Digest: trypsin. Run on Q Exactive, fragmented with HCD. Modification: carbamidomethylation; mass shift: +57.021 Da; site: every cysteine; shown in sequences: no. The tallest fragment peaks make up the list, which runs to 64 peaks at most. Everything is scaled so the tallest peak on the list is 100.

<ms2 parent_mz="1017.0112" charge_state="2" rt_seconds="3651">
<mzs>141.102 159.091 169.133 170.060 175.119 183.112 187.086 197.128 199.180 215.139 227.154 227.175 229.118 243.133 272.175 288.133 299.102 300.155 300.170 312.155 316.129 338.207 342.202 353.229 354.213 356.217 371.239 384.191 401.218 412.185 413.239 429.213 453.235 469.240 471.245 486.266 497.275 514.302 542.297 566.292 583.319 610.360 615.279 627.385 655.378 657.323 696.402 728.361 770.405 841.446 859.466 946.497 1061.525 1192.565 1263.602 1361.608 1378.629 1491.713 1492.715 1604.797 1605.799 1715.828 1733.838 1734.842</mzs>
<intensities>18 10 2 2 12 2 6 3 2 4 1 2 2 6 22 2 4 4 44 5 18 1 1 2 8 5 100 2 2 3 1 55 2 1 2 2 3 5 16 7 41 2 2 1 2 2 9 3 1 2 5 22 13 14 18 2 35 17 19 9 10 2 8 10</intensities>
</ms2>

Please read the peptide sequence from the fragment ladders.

Precursor: m/z 1017.0112; charge: 2+; neutral mass: 2032.008 Da.

The y ions, taken from the C-terminus, build up from water plus a proton (19.018):
y1 175.119: +156.101 = R
y3 371.239: +196.120 = a mass that would fit P + V
y4 486.266: +115.027 = D
y5 583.319: +97.053 = P
y6 696.402: +113.083 = L/I
y7 859.466: +163.064 = Y
y8 946.497: +87.031 = S
y9 1061.525: +115.028 = D
y10 1192.565: +131.040 = M
y11 1263.602: +71.037 = A
y12 1378.629: +115.027 = D
y13 1491.713: +113.084 = L/I
y14 1604.797: +113.084 = L/I
y15 1733.838: +129.041 = E
Between the last y ion and the whole peptide (MH+): 299.18 = a mass that would fit L/I + W

b series, reading in from the N-terminus, initial value a proton (1.007):
b2 300.170: +299.163 = a mass that would fit L/I + W
b3 429.213: +129.043 = E
b4 542.297: +113.084 = L/I
b5 655.378: +113.081 = L/I
b6 770.405: +115.027 = D
b7 841.446: +71.041 = A

Result: [299.163]ELLDAMDSYLPD[196.120]R, incomplete where a mass is shown. Leu and Ile weigh the same, so both are written L.

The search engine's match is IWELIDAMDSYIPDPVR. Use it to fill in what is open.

299.163: IW, 299.163 by calculation
196.120: PV, 196.121 by calculation
Whole peptide: calculated 2031.998 Da, measured 2032.008.

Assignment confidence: very high, 98%
Peak identities: 159.091 imm W, 169.133 int(PV-CO), 175.119 y1, 197.128 int(PV), 199.180 int(LI-CO), 215.139 int(EL-CO), 227.175 int(LI), 229.118 int(ID), 243.133 int(EL), 272.175 a2, 288.133 int(WE-CO), 300.155 int(IDA), 300.170 b2, 312.155 int(DPV), 316.129 int(WE), 338.207 int(ELI-H2O), 342.202 int(LID), 353.229 y3-H2O, 354.213 y3-NH3, 356.217 int(ELI), 371.239 y3, 401.218 a3, 413.239 int(LIDA), 429.213 b3, 469.240 y4-NH3, 471.245 int(ELID), 486.266 y4, 514.302 a4, 542.297 b4, 566.292 y5-NH3, 583.319 y5, 627.385 a5, 655.378 b5, 696.402 y6, 770.405 b6, 841.446 b7, 859.466 y7, 946.497 y8, 1061.525 y9, 1192.565 y10, 1263.602 y11, 1361.608 y12-NH3, 1378.629 y12, 1491.713 y13, 1492.715 y13 isotope, 1604.797 y14, 1605.799 y14 isotope, 1715.828 y15-H2O, 1733.838 y15, 1734.842 y15 isotope